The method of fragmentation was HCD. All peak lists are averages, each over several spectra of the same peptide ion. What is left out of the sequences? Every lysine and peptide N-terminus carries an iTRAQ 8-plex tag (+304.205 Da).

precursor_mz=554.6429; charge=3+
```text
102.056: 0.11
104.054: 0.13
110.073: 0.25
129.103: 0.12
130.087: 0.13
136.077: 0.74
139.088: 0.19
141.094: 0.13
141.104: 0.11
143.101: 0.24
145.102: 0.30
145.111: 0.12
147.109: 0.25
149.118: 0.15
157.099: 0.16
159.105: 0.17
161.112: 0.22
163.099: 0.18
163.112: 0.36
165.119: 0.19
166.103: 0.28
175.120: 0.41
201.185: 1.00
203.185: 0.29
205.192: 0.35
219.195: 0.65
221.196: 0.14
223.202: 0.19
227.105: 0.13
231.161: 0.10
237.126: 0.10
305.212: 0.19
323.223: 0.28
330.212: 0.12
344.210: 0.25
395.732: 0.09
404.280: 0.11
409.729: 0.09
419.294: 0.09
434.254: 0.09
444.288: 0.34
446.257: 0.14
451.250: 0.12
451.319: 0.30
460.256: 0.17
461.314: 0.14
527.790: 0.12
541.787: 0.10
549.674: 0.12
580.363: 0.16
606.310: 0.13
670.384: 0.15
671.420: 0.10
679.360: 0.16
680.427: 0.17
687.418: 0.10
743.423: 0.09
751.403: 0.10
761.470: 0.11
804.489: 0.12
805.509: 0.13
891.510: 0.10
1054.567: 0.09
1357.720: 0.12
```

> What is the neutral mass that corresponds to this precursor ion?
1660.907 Da, which is the difference m/z − 1.00728 multiplied by 3.

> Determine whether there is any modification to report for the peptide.
None.

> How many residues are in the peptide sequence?
It has 8 residues.

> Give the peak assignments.
y1 451.319, y2 580.363, y3 743.423, b1 461.314, b1 2+ 231.161, b3 687.418, b3 2+ 344.210, b4 2+ 409.729, b5 2+ 460.256, b6 2+ 541.787, b7 2+ 606.310, b3-NH3 670.384, b5-H2O 2+ 451.250, E immonium 102.056, M immonium 104.054, Y immonium 136.077, intact tag 305.212

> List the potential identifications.
RPEMTYEK
Match confidence: very strong, 99%

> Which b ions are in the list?
b1, b3, b4, b5, b6 and b7.

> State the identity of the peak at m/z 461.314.
Ion b1 is the peak at m/z 461.314: the first residue (R), charge 1+.

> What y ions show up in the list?
y1, y2 and y3.